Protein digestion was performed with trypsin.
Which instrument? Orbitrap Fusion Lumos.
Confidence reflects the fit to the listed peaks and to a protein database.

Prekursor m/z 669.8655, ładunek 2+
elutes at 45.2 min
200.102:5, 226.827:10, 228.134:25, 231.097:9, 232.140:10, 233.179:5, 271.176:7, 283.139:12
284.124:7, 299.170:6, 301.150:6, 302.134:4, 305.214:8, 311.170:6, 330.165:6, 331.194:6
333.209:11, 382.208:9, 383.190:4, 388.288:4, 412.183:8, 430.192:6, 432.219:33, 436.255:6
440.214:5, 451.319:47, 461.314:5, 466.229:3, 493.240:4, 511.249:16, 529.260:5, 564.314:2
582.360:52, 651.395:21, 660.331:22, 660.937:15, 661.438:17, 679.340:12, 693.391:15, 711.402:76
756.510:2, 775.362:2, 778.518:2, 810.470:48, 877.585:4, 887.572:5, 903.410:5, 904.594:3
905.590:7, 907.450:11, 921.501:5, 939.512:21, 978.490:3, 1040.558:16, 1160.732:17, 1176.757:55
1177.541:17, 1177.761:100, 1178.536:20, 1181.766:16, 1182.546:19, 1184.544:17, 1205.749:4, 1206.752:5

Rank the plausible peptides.
VGAATEVEMK(tmtpro) [very high, 99%]

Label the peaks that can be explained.
200.102 -> int. GAA; 228.134 -> b3; 271.176 -> a4; 284.124 -> int. ATE-H2O; 299.170 -> b4; 301.150 -> int. GAAT; 302.134 -> int. ATE; 305.214 -> intact tag; 330.165 -> int. TEV; 382.208 -> b5-H2O; 451.319 -> y1; 511.249 -> b6-H2O; 529.260 -> b6; 582.360 -> y2; 693.391 -> y3-H2O; 711.402 -> y3; 810.470 -> y4; 921.501 -> y5-H2O; 939.512 -> y5; 1040.558 -> y6

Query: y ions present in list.
y1, y2, y3, y4, y5 and y6.

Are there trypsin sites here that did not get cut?
Zero missed sites.